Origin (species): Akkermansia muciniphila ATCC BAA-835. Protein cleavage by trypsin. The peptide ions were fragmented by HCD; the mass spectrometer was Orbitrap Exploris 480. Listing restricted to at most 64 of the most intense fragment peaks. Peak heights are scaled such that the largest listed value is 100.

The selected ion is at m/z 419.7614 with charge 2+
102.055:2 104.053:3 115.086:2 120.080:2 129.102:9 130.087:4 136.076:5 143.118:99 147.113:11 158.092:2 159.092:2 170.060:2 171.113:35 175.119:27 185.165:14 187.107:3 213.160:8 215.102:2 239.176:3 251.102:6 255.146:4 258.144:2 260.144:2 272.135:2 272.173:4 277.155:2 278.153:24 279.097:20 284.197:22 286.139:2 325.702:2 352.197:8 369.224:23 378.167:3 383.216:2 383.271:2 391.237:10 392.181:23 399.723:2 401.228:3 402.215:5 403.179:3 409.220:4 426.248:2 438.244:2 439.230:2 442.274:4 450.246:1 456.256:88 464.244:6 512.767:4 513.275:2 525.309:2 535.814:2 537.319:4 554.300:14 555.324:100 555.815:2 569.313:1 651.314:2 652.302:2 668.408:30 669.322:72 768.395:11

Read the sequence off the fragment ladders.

The uncharged mass of the precursor at m/z 419.7614 (2+) is 837.508 Da.

With water plus a proton (19.018) as the starting point, the y ladder from the C-terminus reads:
y1 175.119: +156.101 = R
y2 272.173: +97.054 = P
y3 369.224: +97.051 = P
y4 456.256: +87.032 = S
y5 555.324: +99.068 = V
y6 668.408: +113.084 = L/I
Step from the last y ion to MH+: 170.11 = possibly A + V, or G + L/I

For the b series, read from the N-terminus and start from a proton (1.007):
b2 171.113: +170.106 = possibly A + V, or G + L/I
b3 284.197: +113.084 = L/I

These singly charged ions give only part of the sequence: <170.106>LVSPPR. Each L may be isoleucine.

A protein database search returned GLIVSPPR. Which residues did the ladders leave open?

The gap of 170.106 is GL, calculated 170.106.
Whole peptide: calculated 837.507 Da, measured 837.508.

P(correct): 0.99
Assignments: 175.119 (y1); 272.173 (y2); 369.224 (y3); 456.256 (y4); 555.324 (y5); 668.408 (y6); 171.113 (b2); 284.197 (b3); 158.092 (y1-NH3); 255.146 (y2-NH3); 352.197 (y3-NH3); 438.244 (y4-H2O); 439.230 (y4-NH3); 537.319 (y5-H2O); 325.702 (y6-H2O²⁺); 143.118 (a2); 185.165 (int(IV-CO)); 187.107 (int(VS)); 213.160 (int(IV))